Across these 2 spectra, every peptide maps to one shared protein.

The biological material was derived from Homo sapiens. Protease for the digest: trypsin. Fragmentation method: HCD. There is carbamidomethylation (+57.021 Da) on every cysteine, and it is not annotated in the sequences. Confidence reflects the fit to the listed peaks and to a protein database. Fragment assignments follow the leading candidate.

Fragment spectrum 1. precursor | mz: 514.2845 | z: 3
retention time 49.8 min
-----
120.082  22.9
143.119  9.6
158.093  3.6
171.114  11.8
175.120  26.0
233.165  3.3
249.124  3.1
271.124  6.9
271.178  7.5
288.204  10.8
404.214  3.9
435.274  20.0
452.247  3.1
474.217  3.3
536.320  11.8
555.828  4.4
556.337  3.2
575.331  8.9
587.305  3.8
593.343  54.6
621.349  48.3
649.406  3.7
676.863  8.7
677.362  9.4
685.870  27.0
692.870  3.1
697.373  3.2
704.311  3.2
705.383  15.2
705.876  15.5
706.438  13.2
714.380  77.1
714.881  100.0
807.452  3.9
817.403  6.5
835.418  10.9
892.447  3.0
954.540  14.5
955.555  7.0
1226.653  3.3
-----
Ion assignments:
y1: 175.120
y2: 288.204
y3: 435.274
y4: 536.320
y5: 593.343
y8: 954.540
y9++: 555.828
y10++: 621.349
y11++: 685.870
y12++: 714.380
b2: 171.114
b5: 587.305
b7: 835.418
y1-NH3: 158.093
y2-NH3: 271.178
y5-H2O: 575.331
y11-H2O++: 676.863
y11-NH3++: 677.362
y12-H2O++: 705.383
b7-H2O: 817.403
a2: 143.119
FT internal: 249.124
GEMR internal: 474.217
imm F: 120.082
y12++ isotope: 714.881
Call: LGEMRFTLGTFLR
Match probability: 99%
Other contenders: none found

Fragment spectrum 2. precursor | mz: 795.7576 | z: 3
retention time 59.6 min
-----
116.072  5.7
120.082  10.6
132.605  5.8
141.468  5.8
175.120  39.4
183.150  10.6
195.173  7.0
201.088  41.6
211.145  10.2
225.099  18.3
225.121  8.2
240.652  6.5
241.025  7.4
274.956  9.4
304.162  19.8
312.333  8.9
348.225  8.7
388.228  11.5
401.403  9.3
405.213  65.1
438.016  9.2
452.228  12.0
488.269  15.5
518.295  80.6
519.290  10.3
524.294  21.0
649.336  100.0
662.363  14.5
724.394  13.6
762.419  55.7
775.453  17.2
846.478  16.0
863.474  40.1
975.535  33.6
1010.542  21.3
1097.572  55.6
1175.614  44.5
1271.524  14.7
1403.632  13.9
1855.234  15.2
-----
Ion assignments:
y1: 175.120
y2: 304.162
y3: 405.213
y4: 518.295
y5: 649.336
y6: 762.419
y7: 863.474
y8: 1010.542
y9: 1097.572
b2: 225.099
b4: 452.228
b6: 662.363
b7: 775.453
b7++: 388.228
b8: 846.478
b9: 975.535
b9++: 488.269
b11: 1175.614
PL-CO internal: 183.150
AE internal: 201.088
PL internal: 211.145
imm F: 120.082
Call: SHVQPLLAEAEISFTLMLTER
Match probability: 99%
Other contenders: none found

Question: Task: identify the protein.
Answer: Sphingosine kinase 1 (SPHK1, Q9NYA1).

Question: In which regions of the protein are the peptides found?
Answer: SHVQPLLAEAEISFTLMLTER (36-56), LGEMRFTLGTFLR (187-199).

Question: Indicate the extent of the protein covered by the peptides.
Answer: Coverage by residue: 34 of 384 (9%).